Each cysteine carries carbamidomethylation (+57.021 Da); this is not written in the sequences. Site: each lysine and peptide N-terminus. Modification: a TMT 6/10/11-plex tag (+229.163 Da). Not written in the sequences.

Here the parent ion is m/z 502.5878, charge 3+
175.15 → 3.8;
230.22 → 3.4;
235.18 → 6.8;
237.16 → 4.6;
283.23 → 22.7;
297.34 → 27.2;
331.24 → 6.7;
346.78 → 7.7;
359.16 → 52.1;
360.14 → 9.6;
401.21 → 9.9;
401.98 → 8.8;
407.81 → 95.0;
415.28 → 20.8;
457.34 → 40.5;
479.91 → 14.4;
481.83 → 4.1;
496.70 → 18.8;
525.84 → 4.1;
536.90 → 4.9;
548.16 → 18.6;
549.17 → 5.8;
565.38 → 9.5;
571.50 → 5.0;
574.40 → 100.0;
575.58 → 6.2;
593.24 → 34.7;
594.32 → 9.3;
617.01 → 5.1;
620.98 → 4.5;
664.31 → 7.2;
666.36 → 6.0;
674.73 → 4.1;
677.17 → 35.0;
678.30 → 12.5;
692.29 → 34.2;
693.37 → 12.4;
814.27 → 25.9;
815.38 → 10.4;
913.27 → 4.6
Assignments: y(1) at 175.15, b(3) 2+ at 297.34, b(4) 2+ at 346.78, b(1) at 359.16, b(1) iso1 at 360.14, y(6) 2+ at 407.81, b(5) 2+ at 415.28, y(7) 2+ at 457.34, b(6) 2+ at 479.91, parent-H2O 3+ at 496.70, y(8) 2+ at 525.84, b(7) 2+ at 536.90, y(4) at 548.16, y(4) iso1 at 549.17, y(9)-H2O 2+ or a(3) at 565.38, y(9) 2+ at 574.40, b(3) at 593.24, b(3) iso1 at 594.32, a(4) at 664.31, b(9) 2+ at 666.36, y(5) at 677.17, y(5) iso1 at 678.30, b(4) at 692.29, b(4) iso1 at 693.37, y(6) at 814.27, y(6) iso1 at 815.38, y(7) at 913.27
Ranking:
1) EPHVHENCVR	99%
Modified residues: only the fixed ones; Monoisotopic mass: 1504.7408 Da; Cleavages seen: 8 of 9; Species: Paratrimastix pyriformis; Precursor neutral mass: 1504.742 Da; Residues the ladder does not order: C8-V9

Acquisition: Derived from Paratrimastix pyriformis. Sample details: material: cells; tmt channels: differential centrifugation subcellular fractions (LOPIT). The protease here was trypsin. For these measurements the instrument was Orbitrap Fusion and fragmentation was done by CID. MS2 resolution: low (0.5 m/z tolerance).